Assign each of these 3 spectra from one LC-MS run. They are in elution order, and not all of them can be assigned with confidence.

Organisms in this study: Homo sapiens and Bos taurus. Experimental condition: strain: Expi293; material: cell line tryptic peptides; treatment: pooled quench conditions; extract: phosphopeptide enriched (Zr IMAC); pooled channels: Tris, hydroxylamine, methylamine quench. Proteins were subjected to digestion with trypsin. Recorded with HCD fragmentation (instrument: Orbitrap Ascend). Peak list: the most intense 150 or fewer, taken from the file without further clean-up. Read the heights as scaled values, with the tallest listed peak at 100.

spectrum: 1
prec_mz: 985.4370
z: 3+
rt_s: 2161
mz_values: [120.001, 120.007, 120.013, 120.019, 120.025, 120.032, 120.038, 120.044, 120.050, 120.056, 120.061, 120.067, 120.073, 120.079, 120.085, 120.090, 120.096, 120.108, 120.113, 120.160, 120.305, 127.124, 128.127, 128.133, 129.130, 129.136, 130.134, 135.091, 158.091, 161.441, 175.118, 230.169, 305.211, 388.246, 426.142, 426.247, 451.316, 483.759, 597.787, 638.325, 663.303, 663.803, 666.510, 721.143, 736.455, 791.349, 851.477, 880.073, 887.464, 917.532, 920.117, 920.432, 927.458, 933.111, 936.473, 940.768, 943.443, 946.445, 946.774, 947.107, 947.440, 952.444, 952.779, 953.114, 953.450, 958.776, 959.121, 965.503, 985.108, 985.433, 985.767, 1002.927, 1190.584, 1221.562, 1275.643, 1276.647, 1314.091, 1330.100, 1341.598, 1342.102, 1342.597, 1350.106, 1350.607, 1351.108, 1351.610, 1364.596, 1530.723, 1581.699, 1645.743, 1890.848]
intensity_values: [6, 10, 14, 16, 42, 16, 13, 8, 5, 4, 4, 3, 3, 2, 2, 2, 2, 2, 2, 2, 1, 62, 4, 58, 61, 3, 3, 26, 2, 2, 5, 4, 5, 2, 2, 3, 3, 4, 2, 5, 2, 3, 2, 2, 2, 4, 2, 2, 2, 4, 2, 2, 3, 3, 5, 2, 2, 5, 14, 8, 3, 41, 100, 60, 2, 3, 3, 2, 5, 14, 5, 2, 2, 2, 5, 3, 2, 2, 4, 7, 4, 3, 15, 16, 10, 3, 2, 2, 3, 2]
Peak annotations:
175.118 → y1 +R
736.455 → y3 +EK[TMTpro]
851.477 → y4 +D
426.247 → y4^2
483.759 → y5^2 +D
663.303 → y8^2 +DED
917.532 → b5
1275.643 → b8 +END
638.325 → b8^2
158.091 → y1-17
1530.723 → b11-98
1645.743 → b12-98
1002.927 → b15-98^2
952.444 → precursor-98^3
985.108 → precursor^3
305.211 → whole tag
127.124 → reporter
128.127 → reporter
128.133 → reporter
129.130 → reporter
129.136 → reporter
130.134 → reporter
663.803 → y8^2 13C
952.779 → precursor-98^3 13C
953.114 → precursor-98^3 13C2
953.450 → precursor-98^3 13C3
1276.647 → b8 13C
Putative peptide: [TMTpro]-LVREDENDAS[Phospho]DDEDDDEK[TMTpro]R via the M+1 peak (0.90)
Modified residues: a TMTpro tag on the N-terminus, phosphorylation on S10 and a TMTpro tag on K18
Share of listed intensity explained: 56%
Residues whose order the peaks leave open: L1-D5, E6-D8, A9-D11, D12-D14, E17-K18

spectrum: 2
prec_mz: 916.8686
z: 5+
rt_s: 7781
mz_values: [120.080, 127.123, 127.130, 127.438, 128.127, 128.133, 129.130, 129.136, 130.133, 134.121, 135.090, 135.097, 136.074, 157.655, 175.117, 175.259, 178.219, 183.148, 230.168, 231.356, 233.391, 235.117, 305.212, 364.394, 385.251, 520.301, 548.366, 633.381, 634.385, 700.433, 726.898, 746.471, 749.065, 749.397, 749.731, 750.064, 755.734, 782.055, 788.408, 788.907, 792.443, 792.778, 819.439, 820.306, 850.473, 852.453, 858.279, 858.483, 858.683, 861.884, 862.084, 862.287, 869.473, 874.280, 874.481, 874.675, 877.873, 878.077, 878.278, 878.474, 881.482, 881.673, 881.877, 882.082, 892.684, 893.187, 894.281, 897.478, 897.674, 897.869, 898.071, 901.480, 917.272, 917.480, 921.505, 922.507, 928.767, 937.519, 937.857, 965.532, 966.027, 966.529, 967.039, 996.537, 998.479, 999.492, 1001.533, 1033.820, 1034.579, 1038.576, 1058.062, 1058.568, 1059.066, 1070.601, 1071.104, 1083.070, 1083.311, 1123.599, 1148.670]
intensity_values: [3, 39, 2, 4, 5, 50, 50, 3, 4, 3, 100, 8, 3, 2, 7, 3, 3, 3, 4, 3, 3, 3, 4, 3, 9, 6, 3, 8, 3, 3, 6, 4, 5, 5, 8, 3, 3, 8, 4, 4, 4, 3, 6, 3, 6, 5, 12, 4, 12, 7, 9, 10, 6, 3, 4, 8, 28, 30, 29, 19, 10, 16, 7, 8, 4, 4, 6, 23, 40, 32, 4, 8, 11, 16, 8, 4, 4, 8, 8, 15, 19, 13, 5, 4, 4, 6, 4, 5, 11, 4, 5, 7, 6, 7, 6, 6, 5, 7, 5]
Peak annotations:
175.117 → y1 +R
385.251 → y3 +PL
788.408 → y10^2
998.479 → y13^2 +PRS[Phospho]
520.301 → b2 +[TMTpro]-TN
633.381 → b3 +I
746.471 → b4 +L
726.898 → b10^2
874.481 → b13^2 +PPT
965.532 → b15-98^2
1070.601 → b17-98^2
120.080 → imm(F)
136.074 → imm(Y)
305.212 → whole tag
127.123 → reporter
127.130 → reporter
128.127 → reporter
128.133 → reporter
129.130 → reporter
129.136 → reporter
130.133 → reporter
634.385 → b3 13C
788.907 → y10^2 13C
966.027 → b15-98^2 13C
966.529 → b15-98^2 13C2
967.039 → b15-98^2 13C3
1071.104 → b17-98^2 13C
Putative peptide: [TMTpro]-TNILQYASTRPPTLS[Phospho]PIPHIPRS[Phospho]PYK[TMTpro]FPSS[Phospho]PLR (0.50); [TMTpro]-TNILQYASTRPPTLS[Phospho]PIPHIPRS[Phospho]PYK[TMTpro]FPS[Phospho]SPLR (0.10)

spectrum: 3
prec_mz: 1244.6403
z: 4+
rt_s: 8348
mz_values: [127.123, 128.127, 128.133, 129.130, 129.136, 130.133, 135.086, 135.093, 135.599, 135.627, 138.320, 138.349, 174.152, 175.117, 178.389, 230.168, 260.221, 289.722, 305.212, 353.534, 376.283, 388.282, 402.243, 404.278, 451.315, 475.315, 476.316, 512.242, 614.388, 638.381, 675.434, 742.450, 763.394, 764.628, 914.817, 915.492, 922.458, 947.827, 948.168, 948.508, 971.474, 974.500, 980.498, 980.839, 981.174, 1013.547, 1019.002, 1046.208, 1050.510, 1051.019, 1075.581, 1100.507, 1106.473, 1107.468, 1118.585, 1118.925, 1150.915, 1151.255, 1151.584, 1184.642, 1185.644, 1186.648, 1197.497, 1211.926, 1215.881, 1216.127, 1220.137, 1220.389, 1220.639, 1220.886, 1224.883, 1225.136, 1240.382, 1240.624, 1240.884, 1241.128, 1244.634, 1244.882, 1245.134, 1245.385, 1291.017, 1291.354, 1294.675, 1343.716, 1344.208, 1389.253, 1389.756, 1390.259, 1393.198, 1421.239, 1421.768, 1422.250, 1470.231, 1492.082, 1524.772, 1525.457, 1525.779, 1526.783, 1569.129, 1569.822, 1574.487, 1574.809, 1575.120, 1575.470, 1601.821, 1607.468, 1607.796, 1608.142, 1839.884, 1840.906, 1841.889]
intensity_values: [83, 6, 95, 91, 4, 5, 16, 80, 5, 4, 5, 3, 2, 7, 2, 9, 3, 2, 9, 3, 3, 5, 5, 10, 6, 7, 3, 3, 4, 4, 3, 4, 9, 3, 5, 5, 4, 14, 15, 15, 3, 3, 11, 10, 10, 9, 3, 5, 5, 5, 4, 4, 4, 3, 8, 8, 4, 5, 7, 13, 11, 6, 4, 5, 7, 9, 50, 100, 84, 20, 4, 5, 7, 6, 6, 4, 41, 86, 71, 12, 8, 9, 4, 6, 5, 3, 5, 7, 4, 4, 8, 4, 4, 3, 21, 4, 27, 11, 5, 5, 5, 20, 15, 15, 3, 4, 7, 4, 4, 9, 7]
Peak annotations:
175.117 → y1 +R
402.243 → y3 +NI
614.388 → y5 +LV
742.450 → y6 +Q
1184.642 → y9 +WQQ
1524.772 → y12 +PQD
1839.884 → y14 +WE
1389.253 → y20^2
404.278 → b1 +[TMTpro]-V
475.315 → b2 +A
638.381 → b3 +Y
1106.473 → b7
1470.231 → b19^2
980.498 → b19^3
1150.915 → b23^3
1492.082 → b31^3
1601.821 → y25-18^2
1050.510 → b15-98^2
1421.239 → b19-98^2
376.283 → a1
305.212 → whole tag
127.123 → reporter
128.127 → reporter
128.133 → reporter
129.130 → reporter
129.136 → reporter
130.133 → reporter
476.316 → b2 13C
980.839 → b19^3 13C
981.174 → b19^3 13C2
1051.019 → b15-98^2 13C
1107.468 → b7 13C
1151.255 → b23^3 13C
1151.584 → b23^3 13C2
1185.644 → y9 13C
1186.648 → y9 13C2
1389.756 → y20^2 13C
1390.259 → y20^2 13C2
1525.779 → y12 13C
1526.783 → y12 13C2
Putative peptide: [TMTpro]-VAYEGS[Phospho]DSEK[TMTpro]GEGAEPLK[TMTpro]VPVWEPQDWQQQLVNIR via the M+1 peak (0.60); [TMTpro]-VAYEGSDS[Phospho]EK[TMTpro]GEGAEPLK[TMTpro]VPVWEPQDWQQQLVNIR via the M+1 peak (0.20); [TMTpro]-VAY[Phospho]EGSDSEK[TMTpro]GEGAEPLK[TMTpro]VPVWEPQDWQQQLVNIR via the M+1 peak (0.10)
From protein: Endonuclease III-like protein 1 (NTHL1, P78549)